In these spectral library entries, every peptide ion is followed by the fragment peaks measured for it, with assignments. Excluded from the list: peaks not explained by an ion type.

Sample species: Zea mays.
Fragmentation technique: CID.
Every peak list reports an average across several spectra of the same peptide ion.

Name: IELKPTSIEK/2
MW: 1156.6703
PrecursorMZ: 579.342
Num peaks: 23
215.134 8 a2+
242.181 4 int. LK
243.131 13 b2+
276.150 2 y2+
371.220 5 y3-H2O+
399.220 4 int. PTSI
458.273 7 y8++
476.265 3 y4+
484.311 2 b4+
513.784 7 y9-H2O++
522.792 9 y9++
528.259 7 int. PTSIE
577.312 5 y5+
674.363 100 y6+
682.407 3 b6+
751.421 7 b7-H2O+
784.442 6 y7-H2O+
802.454 32 y7+
864.509 3 b8-H2O+
882.521 8 b8+
915.540 41 y8+
1011.561 7 b9+
1044.574 12 y9+
ID confidence: 0.99